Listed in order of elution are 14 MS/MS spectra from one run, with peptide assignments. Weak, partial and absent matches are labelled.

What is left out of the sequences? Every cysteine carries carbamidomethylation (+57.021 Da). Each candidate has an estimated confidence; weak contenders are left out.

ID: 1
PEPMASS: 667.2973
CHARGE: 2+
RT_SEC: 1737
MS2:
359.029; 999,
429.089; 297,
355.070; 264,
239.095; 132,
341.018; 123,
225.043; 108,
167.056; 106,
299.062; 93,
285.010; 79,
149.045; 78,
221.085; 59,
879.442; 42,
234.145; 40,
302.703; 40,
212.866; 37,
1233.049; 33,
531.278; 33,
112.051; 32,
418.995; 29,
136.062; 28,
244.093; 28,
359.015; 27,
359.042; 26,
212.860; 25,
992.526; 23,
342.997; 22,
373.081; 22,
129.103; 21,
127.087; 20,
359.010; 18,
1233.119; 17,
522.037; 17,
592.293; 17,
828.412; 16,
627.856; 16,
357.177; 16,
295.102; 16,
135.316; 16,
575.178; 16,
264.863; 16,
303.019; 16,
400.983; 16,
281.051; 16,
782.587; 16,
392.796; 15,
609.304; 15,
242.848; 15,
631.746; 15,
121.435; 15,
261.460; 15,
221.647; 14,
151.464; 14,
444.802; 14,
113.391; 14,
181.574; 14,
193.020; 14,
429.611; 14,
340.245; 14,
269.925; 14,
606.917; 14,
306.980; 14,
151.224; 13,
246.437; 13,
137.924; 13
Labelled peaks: 234.145 [y2], 592.293 [y5], 879.442 [y8], 992.526 [y9], 129.103 [y1-H2O], 531.278 [y10-H3PO4++], 244.093 [b3-H3PO4], 357.177 [b4-H3PO4]
Best hit: SSS[Phospho]ISSIDKDSK
Reliability: 55%
Also possible: S[Phospho]SSISSIDKDSK (30%)

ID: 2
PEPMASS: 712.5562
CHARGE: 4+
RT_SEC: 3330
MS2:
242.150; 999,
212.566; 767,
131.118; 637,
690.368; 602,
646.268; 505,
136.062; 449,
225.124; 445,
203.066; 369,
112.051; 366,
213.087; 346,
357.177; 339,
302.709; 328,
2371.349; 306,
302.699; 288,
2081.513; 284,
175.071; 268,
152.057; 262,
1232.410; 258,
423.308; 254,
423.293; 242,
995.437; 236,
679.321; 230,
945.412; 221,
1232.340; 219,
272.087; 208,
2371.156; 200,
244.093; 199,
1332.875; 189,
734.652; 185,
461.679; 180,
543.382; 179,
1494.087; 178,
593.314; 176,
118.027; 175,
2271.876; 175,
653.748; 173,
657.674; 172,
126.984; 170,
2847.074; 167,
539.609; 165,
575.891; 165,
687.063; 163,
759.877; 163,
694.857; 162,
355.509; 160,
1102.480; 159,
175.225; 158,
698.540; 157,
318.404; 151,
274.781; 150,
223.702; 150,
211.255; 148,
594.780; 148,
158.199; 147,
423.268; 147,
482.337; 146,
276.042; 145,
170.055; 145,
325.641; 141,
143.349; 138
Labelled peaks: 593.314 [y5], 690.368 [y6], 679.321 [y12++], 995.437 [y18++], 734.652 [y20+++], 242.150 [b2], 357.177 [b3], 646.268 [b6], 694.857 [y13-H3PO4++], 225.124 [b2-NH3]
Best hit: LQDSSDPDTGSEEEGSSRLS[Phospho]PPHSPR
Reliability: 65%
Also possible: LQDSSDPDTGSEEEGSS[Phospho]RLSPPHSPR (15%); LQDSSDPDTGSEEEGS[Phospho]SRLSPPHSPR (10%)

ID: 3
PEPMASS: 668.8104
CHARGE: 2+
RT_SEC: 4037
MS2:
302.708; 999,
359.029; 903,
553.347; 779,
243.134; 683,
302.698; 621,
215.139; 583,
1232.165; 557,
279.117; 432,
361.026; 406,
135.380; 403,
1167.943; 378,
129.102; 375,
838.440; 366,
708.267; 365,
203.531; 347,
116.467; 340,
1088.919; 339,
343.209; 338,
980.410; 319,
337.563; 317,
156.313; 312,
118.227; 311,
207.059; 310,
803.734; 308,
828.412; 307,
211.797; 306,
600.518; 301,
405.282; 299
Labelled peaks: 343.209 [y3], 553.347 [y5], 243.134 [b2], 838.440 [y8-H3PO4], 215.139 [a2]
Best hit: LEASTS[Phospho]DPLPAR
Reliability: 45%
Also possible: LEAST[Phospho]SDPLPAR (40%)

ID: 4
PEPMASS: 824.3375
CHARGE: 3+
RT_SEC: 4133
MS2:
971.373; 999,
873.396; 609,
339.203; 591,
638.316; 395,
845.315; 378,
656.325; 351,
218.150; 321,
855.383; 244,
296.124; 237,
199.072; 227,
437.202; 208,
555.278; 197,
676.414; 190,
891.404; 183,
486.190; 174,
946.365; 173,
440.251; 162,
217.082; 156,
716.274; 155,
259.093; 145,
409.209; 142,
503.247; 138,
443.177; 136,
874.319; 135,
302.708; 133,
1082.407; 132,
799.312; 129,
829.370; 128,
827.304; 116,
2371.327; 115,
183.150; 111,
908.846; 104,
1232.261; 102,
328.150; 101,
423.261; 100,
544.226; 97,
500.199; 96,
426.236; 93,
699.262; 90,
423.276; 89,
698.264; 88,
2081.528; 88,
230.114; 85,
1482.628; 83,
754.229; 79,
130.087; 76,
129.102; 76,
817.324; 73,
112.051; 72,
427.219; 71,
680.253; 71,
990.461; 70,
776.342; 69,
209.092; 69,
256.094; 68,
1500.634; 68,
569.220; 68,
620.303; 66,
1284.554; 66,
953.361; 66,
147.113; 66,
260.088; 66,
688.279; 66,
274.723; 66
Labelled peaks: 147.113 [y1], 218.150 [y2], 874.319 [y8], 971.373 [y9], 486.190 [y9++], 217.082 [b2], 427.219 [b4], 555.278 [b5], 656.325 [b6], 1500.634 [b14], 129.102 [y1-H2O], 130.087 [y1-NH3], 503.247 [y5-H3PO4], 776.342 [y8-H3PO4], 873.396 [y9-H3PO4], 953.361 [y9-H2O], 437.202 [y9-H3PO4++], 1082.407 [y10-H2O], 199.072 [b2-H2O], 296.124 [b3-H2O], 409.209 [b4-H2O], 638.316 [b6-H2O], 1482.628 [b14-H2O], 230.114 [internal QT], 259.093 [internal EE], 260.088 [internal DGS], 328.150 [internal PTE], 339.203 [internal PLQ], 426.236 [internal SPLQ], 440.251 [internal PLQT], 443.177 [internal PTED], 500.199 [internal PTEDG]
Best hit: ESPLQTPTEDGSEEPGSETS[Phospho]DAK
Reliability: 50%
Also possible: ESPLQTPTEDGSEEPGSET[Phospho]SDAK (40%)

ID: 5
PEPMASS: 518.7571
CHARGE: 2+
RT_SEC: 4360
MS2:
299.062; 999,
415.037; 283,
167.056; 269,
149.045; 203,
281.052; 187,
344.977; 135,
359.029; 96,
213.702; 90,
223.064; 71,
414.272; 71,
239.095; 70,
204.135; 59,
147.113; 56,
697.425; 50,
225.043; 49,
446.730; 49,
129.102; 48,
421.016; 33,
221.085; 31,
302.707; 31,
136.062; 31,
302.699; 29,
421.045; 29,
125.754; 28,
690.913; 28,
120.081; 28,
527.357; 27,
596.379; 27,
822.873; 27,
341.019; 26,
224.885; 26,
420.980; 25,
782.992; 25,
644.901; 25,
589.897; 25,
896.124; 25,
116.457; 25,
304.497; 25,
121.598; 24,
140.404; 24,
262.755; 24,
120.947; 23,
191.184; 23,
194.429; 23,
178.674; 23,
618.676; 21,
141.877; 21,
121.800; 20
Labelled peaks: 147.113 [y1], 204.135 [y2], 414.272 [y4], 527.357 [y5], 446.730 [y8++], 129.102 [y1-H2O], 596.379 [y6-H3PO4], 697.425 [y7-H3PO4]
Best hit: SGPTS[Phospho]LPLGK
Reliability: 80%
Also possible: SGPT[Phospho]SLPLGK (5%)

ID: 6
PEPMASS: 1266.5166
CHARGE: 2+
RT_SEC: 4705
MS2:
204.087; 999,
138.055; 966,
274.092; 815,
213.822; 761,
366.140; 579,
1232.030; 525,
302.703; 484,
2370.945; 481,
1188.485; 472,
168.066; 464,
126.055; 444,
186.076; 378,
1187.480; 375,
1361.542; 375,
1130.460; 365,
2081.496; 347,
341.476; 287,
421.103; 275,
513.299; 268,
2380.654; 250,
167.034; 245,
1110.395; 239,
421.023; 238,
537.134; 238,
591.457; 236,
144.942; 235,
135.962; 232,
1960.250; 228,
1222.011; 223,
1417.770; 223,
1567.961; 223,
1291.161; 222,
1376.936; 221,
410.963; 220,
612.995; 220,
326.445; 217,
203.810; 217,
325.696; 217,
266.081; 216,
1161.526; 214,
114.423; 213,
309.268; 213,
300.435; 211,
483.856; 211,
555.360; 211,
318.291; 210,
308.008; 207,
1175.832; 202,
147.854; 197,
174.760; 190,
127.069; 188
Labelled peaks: 266.081 [y2], 1130.460 [y10], 1187.480 [y11], 1361.542 [y13], 1188.485 [y11 M+1]
Best hit: TLS[Phospho]QSSESGTLSSGPPGHTM[Oxidation]EVSC
Reliability: 10%
Also possible: TLSQS[Phospho]SESGTLSSGPPGHTM[Oxidation]EVSC (10%); T[Phospho]LSQSSESGTLSSGPPGHTM[Oxidation]EVSC (10%); TLSQSSES[Phospho]GTLSSGPPGHTM[Oxidation]EVSC (10%)

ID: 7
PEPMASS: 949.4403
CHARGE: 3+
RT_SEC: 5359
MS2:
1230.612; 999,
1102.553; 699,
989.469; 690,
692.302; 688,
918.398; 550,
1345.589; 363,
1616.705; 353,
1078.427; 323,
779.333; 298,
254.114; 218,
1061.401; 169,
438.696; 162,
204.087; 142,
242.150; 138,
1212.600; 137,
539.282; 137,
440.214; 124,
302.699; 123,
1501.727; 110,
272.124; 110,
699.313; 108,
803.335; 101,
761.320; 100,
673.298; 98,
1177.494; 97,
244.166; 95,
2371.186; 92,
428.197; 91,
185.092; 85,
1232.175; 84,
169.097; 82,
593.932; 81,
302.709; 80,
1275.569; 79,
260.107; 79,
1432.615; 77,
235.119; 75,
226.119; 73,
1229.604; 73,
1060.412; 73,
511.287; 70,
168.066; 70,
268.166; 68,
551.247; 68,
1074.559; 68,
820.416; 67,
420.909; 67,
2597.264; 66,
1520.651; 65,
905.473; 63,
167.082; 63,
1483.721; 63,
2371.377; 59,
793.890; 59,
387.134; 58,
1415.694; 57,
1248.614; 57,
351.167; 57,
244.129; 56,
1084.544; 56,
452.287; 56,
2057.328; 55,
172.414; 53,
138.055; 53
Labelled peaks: 244.166 [y2], 692.302 [y6], 918.398 [y8], 1078.427 [y9], 1177.494 [y10], 1345.589 [y12], 673.298 [y12++], 1432.615 [y13], 1616.705 [y15], 235.119 [b2], 779.333 [b8], 438.696 [b9++], 989.469 [b10], 1102.553 [b11], 1230.612 [b12], 1501.727 [b15], 803.335 [y7-H2O], 820.416 [y8-H3PO4], 1060.412 [y9-H2O], 1061.401 [y9-NH3], 761.320 [b8-H2O], 1084.544 [b11-H2O], 1212.600 [b12-H2O], 1483.721 [b15-H2O], 1074.559 [a11], 167.082 [internal PS-H2O], 169.097 [internal PA], 185.092 [internal PS], 226.119 [internal QP], 242.150 [internal IQ], 254.114 [internal PSS-H2O], 260.107 [internal VC], 268.166 [internal PAV], 272.124 [internal PSS], 387.134 [internal CPE], 428.197 [internal PAVC], 440.214 [internal PTPGS], 452.287 [internal PLIQ], 539.282 [internal PSSPAV]
Best hit: HPTPGSSDPLIQPSSPAVCPEPPSS[Phospho]PK
Reliability: 80%
Also possible: HPTPGSSDPLIQPSSPAVCPEPPS[Phospho]SPK (20%)

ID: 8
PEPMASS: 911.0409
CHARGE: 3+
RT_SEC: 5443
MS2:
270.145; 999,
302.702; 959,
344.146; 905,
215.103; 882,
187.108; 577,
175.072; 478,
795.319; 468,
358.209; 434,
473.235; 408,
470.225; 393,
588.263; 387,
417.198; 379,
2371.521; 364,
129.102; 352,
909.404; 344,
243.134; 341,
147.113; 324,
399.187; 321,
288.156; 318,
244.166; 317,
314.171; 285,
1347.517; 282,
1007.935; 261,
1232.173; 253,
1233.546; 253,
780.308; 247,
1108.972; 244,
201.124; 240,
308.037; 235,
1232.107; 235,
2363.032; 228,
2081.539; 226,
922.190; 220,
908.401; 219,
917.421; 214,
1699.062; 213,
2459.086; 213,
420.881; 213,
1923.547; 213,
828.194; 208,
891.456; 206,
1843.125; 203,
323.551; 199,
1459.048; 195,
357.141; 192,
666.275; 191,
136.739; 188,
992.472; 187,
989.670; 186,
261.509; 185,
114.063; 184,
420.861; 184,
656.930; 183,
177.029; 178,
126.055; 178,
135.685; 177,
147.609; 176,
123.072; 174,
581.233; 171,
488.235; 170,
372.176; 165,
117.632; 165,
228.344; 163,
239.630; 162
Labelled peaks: 147.113 [y1], 244.166 [y2], 358.209 [y3], 473.235 [y4], 588.263 [y5], 917.421 [y8], 175.072 [b2], 288.156 [b3], 417.198 [b4], 488.235 [b5], 129.102 [y1-H2O], 1007.935 [y17-H3PO4++], 1108.972 [y19-H3PO4++], 2459.086 [y21-H3PO4], 270.145 [b3-H2O], 399.187 [b4-H2O], 470.225 [b5-H2O], 314.171 [internal IEA], 344.146 [internal IDD]
Best hit: SSIEAMEES[Phospho]DRPCEISEIDDNPK
Reliability: 80%
Also possible: SSIEAMEESDRPCEIS[Phospho]EIDDNPK (15%)

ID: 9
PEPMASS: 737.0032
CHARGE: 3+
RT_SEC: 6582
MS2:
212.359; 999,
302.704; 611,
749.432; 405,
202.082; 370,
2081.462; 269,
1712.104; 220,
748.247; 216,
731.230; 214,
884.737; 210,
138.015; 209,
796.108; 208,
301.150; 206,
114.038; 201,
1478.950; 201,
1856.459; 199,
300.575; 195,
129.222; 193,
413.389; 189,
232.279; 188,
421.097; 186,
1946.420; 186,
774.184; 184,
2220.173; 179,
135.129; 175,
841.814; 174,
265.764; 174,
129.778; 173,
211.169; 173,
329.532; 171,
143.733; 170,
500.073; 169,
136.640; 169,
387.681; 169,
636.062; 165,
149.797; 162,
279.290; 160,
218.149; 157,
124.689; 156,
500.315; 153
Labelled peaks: 749.432 [y7], 202.082 [b2], 301.150 [b3]
Best hit: SNVASSAACSSAS[Phospho]SLGLGLAYR
Reliability: 20%
Also possible: SNVASSAACSSASS[Phospho]LGLGLAYR (15%); SNVASSAACSS[Phospho]ASSLGLGLAYR (5%); SNVASS[Phospho]AACSSASSLGLGLAYR (5%)

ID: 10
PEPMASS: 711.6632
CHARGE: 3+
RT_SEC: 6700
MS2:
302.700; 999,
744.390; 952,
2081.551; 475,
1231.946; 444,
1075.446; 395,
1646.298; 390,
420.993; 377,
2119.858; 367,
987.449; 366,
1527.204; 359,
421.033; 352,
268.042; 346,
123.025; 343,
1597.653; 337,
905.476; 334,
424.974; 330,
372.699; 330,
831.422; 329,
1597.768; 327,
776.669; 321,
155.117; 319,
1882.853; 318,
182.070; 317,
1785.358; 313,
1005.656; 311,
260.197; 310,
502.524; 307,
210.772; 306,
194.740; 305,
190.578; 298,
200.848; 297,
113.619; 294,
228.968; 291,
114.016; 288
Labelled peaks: 744.390 [y6], 372.699 [y6++], 831.422 [y7], 987.449 [b9]
Best hit: T[Phospho]PPSNLSPIEDASPTEELR
Reliability: 35%
Also possible: TPPSNLS[Phospho]PIEDASPTEELR (20%)

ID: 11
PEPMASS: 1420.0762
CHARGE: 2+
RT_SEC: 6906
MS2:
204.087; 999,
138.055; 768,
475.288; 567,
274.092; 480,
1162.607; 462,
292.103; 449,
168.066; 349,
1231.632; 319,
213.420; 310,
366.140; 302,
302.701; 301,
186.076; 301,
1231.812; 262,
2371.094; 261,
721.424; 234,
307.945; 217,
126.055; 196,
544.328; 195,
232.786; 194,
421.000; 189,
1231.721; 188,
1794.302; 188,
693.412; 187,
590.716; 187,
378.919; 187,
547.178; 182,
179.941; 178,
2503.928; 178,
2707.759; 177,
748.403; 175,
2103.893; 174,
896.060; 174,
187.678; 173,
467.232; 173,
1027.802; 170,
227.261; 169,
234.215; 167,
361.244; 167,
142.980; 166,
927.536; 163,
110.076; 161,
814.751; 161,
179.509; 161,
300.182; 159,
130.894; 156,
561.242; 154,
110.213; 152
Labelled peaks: 361.244 [y3], 475.288 [y4], 721.424 [y6], 1162.607 [y10], 1231.632 [y11-H3PO4]
Best hit: DVM[Oxidation]SDETNNEETES[Phospho]PSQEFVNITK
Reliability: 60%

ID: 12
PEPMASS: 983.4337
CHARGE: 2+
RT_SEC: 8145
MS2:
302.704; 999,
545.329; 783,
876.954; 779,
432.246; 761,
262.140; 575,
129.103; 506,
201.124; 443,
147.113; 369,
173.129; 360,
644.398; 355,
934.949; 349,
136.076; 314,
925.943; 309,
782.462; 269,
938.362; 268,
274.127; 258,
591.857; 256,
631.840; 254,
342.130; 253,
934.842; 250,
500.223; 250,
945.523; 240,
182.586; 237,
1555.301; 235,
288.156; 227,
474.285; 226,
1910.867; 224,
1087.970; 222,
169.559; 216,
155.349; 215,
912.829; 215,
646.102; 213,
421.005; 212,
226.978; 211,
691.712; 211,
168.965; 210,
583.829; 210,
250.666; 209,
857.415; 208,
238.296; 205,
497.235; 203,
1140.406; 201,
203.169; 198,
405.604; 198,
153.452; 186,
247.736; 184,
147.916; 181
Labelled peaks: 147.113 [y1], 262.140 [y2], 432.246 [y4], 545.329 [y5], 644.398 [y6], 201.124 [b2], 288.156 [b3], 129.103 [y1-H2O], 173.129 [a2], 136.076 [immonium Y]
Best hit: SLST[Phospho]SGES[Phospho]LYHVLGLDK
Reliability: 30%
Also possible: SLSTS[Phospho]GES[Phospho]LYHVLGLDK (25%); SLSTSGES[Phospho]LY[Phospho]HVLGLDK (10%); SLST[Phospho]S[Phospho]GESLYHVLGLDK (5%)

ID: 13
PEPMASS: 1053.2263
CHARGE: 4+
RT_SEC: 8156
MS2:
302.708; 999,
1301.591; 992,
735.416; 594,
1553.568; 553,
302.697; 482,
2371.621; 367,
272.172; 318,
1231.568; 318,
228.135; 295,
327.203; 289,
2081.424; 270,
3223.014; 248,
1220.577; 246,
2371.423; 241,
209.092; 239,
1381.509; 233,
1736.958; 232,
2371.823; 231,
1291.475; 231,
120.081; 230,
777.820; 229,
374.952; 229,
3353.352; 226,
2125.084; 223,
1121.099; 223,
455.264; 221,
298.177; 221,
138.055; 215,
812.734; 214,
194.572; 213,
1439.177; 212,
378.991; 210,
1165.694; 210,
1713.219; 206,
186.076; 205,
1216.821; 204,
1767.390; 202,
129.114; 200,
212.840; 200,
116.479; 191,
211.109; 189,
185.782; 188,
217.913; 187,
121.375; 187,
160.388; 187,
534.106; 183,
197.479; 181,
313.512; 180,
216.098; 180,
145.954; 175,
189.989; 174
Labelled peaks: 272.172 [y2], 735.416 [y7], 1301.591 [y12], 327.203 [b4], 455.264 [b5], 1291.475 [b12], 1553.568 [b14], 228.135 [internal GVA], 298.177 [internal TPV], 120.081 [immonium F], 129.114 [immonium R]
Best hit: VGVAQDTDDCDDFDISQLNLTPVTSTTPSTNS[Phospho]PPTPAPR
Reliability: 45%
Also possible: VGVAQDTDDCDDFDISQLNLTPVTSTTPST[Phospho]NSPPTPAPR (5%)

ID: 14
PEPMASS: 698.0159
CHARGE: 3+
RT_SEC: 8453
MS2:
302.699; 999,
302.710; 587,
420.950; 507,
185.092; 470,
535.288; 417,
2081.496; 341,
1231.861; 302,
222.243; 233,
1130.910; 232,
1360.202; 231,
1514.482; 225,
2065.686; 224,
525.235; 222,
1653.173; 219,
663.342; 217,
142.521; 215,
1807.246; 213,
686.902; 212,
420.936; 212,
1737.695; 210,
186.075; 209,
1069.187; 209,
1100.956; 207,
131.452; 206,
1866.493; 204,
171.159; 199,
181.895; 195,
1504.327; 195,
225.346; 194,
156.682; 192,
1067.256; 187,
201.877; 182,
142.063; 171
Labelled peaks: 535.288 [y5], 663.342 [y6], 185.092 [b2]
Best hit: [Acetyl]-AAASVT[Phospho]PPGSLELLQPGFSK
Reliability: 40%
Also possible: [Acetyl]-AAASVTPPGS[Phospho]LELLQPGFSK (10%); [Acetyl]-AAAS[Phospho]VTPPGSLELLQPGFSK (10%)

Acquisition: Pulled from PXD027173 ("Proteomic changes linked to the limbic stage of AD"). Source organism: Homo sapiens. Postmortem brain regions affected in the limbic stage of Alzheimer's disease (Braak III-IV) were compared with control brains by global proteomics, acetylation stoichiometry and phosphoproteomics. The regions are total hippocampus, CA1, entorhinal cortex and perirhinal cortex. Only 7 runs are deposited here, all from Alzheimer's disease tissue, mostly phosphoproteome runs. Experimental condition: material: brain tissue, CA1 field of hippocampus; clinical group: Alzheimer's disease (Braak stage III-IV); extract: Fe(III)-IMAC phosphopeptide enrichment. Cleavage enzyme: trypsin. Instrument: Q Exactive HF; fragmentation: HCD.